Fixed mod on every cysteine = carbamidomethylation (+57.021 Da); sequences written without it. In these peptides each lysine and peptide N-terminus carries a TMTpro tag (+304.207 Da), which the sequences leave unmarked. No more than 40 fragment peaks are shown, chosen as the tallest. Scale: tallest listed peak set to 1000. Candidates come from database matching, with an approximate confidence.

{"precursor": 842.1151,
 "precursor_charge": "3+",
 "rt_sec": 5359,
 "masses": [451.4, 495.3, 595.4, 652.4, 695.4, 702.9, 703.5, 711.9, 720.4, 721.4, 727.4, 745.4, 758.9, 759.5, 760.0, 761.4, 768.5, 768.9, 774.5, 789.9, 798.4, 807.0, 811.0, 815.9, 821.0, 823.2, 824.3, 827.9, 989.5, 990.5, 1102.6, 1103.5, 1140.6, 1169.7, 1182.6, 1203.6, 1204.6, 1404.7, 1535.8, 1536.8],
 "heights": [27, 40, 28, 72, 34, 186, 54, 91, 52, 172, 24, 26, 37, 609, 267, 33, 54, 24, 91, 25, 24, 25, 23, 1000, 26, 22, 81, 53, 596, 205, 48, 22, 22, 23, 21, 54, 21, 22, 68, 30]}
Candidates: {"VVGDVPAESYTIPFGEADVVR": "90%"}
Modified residues: only the fixed ones; Molecular formula: C108[13C]7H179N25[15N]2O36; Precursor error: +2.1 ppm; Intensity explained: 53%; Bond coverage: 6 of 20; From protein: Acetoin dehydrogenase E1 component beta-subunit (KY5_1918c, A0A291Q603); Species: Streptomyces formicae
What each peak is: b12-H2O²⁺ 759.5 | y9 989.5 | y9 isotope 990.5 | b11-H2O²⁺ 702.9 | b11²⁺ 711.9 | b5 774.5 | b10-H2O²⁺ 652.4 | b12 1535.8 | y11 1203.6 | b12²⁺ 768.5 | y15²⁺ 827.9 | y10 1102.6 | y9²⁺ 495.3 | b12 isotope 1536.8 | y7 745.4 | b11-H2O 1404.7 | b9-H2O 1140.6 | y10 isotope 1103.5 | y11 isotope 1204.6

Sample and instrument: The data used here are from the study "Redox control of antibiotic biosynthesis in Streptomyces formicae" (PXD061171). Organism: Streptomyces formicae. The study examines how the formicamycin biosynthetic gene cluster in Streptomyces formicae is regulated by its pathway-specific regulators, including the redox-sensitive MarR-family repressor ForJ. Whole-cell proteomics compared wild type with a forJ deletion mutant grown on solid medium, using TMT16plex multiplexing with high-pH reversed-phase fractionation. Sample details: material: whole-cell biomass; medium: SFM agar; time: 5 days growth. Enzyme used for proteolysis: trypsin. The measurements used Orbitrap Eclipse as the mass spectrometer and CID for fragmentation. Fragments were measured at unit resolution, so match them within 0.5 m/z.